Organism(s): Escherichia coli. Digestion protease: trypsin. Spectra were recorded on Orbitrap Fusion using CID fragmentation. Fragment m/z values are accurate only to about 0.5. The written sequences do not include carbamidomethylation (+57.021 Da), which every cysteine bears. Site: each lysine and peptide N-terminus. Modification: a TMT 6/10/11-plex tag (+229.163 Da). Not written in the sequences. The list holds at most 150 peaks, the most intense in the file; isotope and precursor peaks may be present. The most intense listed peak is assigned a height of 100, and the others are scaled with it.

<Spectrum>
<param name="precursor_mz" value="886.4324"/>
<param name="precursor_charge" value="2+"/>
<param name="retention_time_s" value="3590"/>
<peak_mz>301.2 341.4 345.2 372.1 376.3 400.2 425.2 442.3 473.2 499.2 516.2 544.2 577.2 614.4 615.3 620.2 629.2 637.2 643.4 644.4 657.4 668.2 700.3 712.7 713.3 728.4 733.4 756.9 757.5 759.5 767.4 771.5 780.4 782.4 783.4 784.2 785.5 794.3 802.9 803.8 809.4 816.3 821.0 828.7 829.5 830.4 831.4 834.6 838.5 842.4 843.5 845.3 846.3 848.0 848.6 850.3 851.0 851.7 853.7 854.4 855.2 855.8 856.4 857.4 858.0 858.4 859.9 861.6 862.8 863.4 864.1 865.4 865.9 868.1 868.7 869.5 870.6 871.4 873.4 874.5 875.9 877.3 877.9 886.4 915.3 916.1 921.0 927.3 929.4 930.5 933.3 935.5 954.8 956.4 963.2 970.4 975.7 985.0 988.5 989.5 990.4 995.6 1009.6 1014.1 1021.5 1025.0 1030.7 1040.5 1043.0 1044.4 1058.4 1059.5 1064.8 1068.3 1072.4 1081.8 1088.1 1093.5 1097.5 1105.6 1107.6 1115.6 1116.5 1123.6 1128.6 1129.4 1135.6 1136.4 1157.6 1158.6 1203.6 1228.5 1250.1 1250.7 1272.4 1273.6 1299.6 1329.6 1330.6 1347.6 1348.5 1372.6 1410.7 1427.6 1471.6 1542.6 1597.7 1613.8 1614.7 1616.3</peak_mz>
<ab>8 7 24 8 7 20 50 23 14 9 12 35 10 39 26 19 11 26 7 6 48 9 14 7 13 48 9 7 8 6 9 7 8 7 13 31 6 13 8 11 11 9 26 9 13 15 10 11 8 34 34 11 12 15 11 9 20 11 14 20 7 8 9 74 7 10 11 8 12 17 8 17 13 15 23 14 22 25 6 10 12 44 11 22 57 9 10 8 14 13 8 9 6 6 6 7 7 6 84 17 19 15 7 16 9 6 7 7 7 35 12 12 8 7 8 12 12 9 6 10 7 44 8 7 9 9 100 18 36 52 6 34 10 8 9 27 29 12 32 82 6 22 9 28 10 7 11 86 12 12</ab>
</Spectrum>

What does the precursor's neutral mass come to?
1770.850 Da, calculated as (m/z − 1.00728) × 2.

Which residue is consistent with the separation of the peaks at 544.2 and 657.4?
Taking the difference yields 113.2, in agreement with leucine or isoleucine (L/I), residue mass 113.1.

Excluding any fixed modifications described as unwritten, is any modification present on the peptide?
The answer is no.

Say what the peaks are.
[(425.2, "y3 +YSR"), (637.2, "y5 +PD"), (784.2, "y6 +F"), (915.3, "y7 +M"), (1044.4, "y8 +E"), (1115.6, "y9 +A"), (1228.5, "y10 +L"), (1299.6, "y11 +A"), (1427.6, "y12 +Q"), (345.2, "b1 +D"), (473.2, "b2 +Q"), (544.2, "b3 +A"), (657.4, "b4 +L"), (728.4, "b5 +A"), (857.4, "b6 +E"), (988.5, "b7 +M"), (1135.6, "b8 +F"), (1347.6, "b10 +PD"), (1597.7, "b12 +YS"), (1097.5, "y9-H2O"), (970.4, "b7-H2O"), (1329.6, "b10-H2O"), (1330.6, "b10-NH3"), (516.2, "a3"), (1107.6, "a8"), (877.3, "precursor-H2O++"), (989.5, "b7 M+1"), (1116.5, "y9 M+1"), (1136.4, "b8 M+1"), (1348.5, "b10 M+1")]

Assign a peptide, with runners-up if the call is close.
{"DQALAEMFPDYSR": 0.99}

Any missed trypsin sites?
No, none.

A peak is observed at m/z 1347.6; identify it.
The ion b10 gives the peak at m/z 1347.6; it corresponds to the first 10 residues (DQALAEMFPD), charge 1+.

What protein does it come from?
Ribosomal large subunit pseudouridine synthase D (rluD, Q8X9F0), residues 21 to 33.